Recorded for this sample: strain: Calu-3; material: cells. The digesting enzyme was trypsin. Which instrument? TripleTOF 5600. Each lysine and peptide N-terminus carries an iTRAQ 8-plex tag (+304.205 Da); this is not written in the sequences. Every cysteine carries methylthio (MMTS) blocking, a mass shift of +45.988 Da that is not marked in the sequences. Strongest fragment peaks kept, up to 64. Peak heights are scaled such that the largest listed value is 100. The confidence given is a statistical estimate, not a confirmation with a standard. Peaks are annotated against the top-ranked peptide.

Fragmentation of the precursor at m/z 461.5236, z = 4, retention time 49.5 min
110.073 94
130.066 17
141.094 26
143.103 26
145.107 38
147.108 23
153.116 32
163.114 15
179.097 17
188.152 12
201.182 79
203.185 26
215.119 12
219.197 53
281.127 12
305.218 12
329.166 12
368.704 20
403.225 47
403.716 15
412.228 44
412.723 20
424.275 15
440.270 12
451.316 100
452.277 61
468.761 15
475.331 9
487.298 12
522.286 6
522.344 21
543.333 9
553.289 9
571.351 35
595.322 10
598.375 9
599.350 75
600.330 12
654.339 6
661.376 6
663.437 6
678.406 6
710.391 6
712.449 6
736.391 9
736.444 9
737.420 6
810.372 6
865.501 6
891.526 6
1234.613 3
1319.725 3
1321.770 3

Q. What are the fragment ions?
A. 110.073 immonium H | 368.704 b3++ | 403.225 b4-H2O++ | 412.228 b4++ | 451.316 y1 | 452.277 b1 | 468.761 b5++ | 571.351 a2 | 599.350 b2 | 661.376 b9++

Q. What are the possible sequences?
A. FFHSLLGTNAK
ID confidence: 99%
Competing matches: -

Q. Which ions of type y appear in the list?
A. y1.